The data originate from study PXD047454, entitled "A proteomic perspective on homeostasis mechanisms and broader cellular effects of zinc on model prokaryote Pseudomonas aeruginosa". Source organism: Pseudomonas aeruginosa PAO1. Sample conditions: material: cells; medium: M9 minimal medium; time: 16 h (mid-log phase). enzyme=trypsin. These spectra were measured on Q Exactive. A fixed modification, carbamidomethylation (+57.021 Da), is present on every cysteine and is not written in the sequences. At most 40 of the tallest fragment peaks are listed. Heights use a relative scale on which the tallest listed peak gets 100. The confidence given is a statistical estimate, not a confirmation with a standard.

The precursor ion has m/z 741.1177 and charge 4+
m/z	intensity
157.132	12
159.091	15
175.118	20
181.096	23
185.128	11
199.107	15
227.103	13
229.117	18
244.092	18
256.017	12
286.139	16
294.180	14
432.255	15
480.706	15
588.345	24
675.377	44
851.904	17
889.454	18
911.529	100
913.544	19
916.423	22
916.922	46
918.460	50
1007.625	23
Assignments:
175.118  y1+ +R
432.255  y4+ +TGV
588.345  y6+ +GV
675.377  y7+ +S
918.460  y10+ +GDA
851.904  b15++
916.423  b16++ +E
244.092  internal GDA
286.139  internal LGD
159.091  imm. W
916.922  b16++ M+1
Sequences that fit: {"AENGNVHLHWNTTLDEVLGDASGVTGVR": 0.90}
Modifications: none
Chemical formula: C126H197N39O44
Theoretical neutral mass: 2960.4377 Da
Intensity explained: 49%
Bonds covered: 7 of 27
Source protein: Thioredoxin reductase (trxB1, Q9I0M2)
Protein's organism: Pseudomonas aeruginosa
Neutral mass: 2960.442 Da
Stretches of unproven order: A1-D15, V17-L18, G19-A21, G23-V24, T25-V27